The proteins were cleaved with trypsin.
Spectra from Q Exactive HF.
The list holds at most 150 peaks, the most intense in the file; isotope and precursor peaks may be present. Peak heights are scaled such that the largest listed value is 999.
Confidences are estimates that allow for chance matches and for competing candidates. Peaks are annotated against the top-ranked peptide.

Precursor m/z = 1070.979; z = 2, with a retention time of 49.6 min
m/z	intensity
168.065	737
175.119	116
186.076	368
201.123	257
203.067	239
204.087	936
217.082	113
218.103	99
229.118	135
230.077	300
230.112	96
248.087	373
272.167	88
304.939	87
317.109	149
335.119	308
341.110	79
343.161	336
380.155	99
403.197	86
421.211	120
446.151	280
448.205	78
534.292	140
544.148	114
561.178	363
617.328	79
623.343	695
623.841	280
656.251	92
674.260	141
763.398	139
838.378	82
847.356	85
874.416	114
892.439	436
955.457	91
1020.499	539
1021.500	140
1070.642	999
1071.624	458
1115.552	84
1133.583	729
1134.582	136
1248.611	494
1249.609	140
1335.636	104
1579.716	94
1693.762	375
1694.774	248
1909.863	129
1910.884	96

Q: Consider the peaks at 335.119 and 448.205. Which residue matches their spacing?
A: Difference 113.086, in line with leucine or isoleucine (L/I) (residue mass 113.084).

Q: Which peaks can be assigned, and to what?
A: 248.087 y2, 335.119 y3, 448.205 y4, 421.211 b3, 534.292 b4, 763.398 b6, 892.439 b7, 1020.499 b8, 1133.583 b9, 1248.611 b10, 1335.636 b11, 1693.762 b14, 230.077 y2-18, 317.109 y3-18, 403.197 b3-18, 617.328 b5-18, 838.378 b14-18^2, 201.123 int(IS), 203.067 int(DS), 217.082 int(SE), 229.118 int(ID), 230.112 int(TQ), 343.161 int(NDI), 446.151 int(DSEN), 1021.500 b8 13C, 1134.582 b9 13C, 1249.609 b10 13C, 1694.774 b14 13C

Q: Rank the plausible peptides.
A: KYELTQEQIDSENDISDN
How sure: 99%

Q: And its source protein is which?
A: Peptidyl-prolyl cis-trans isomerase (DPMN_112725, A0A9D4KH20), residues 202 to 219.

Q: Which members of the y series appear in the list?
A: y2, y3 and y4.